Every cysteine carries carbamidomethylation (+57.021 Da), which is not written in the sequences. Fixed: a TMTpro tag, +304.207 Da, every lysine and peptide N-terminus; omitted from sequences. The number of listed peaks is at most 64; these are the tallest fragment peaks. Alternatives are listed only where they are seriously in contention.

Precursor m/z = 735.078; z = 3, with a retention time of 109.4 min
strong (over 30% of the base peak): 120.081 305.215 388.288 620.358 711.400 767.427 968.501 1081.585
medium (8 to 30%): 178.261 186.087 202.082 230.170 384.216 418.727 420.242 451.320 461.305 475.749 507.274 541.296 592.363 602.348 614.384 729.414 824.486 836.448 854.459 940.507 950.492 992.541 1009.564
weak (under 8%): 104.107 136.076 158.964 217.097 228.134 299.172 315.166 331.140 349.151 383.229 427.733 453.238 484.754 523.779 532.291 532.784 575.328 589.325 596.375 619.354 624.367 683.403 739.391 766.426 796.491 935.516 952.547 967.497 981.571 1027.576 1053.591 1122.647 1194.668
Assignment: DSIFSNLIGQLD[Dehydrated]YK (prob. 90%)
Formula: C89[13C]14H161N19[15N]4O29 | Monoisotopic mass: 2202.2182 Da | Cleavages seen: 13 of 13 | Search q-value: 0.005 | From protein: Trifunctional enzyme subunit alpha, mitochondrial (Hadha, Q8BMS1) | Location: 423-436 | Organism: Mus musculus | Order not fixed by the main ion series: none
Ion assignments: 120.081 is imm. F; 136.076 is imm. Y; 186.087 is GQ internal; 202.082 is SN internal; 228.134 is NL internal; 299.172 is IGQ internal; 305.215 is tag ion; 315.166 is SNL internal; 331.140 is FSN-H2O internal; 349.151 is FSN internal; 420.242 is b1; 451.320 is y1; 507.274 is b2; 592.363 is a3; 596.375 is y2-H2O; 602.348 is b3-H2O; 614.384 is y2; 620.358 is b3; 711.400 is y3; 767.427 is b4; 824.486 is y4; 836.448 is b5-H2O; 854.459 is b5; 935.516 is y5-NH3; 940.507 is a6; 950.492 is b6-H2O; 952.547 is y5; 968.501 is b6; 992.541 is y6-NH3; 1009.564 is y6; 1053.591 is a7; 1081.585 is b7; 1122.647 is y7; 1194.668 is b8

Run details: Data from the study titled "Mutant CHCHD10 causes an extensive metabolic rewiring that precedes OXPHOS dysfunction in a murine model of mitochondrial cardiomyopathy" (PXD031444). Material from Mus musculus was analysed. Sample conditions: material: heart. Protease for the digest: trypsin. Instrument: Orbitrap Fusion Lumos, HCD.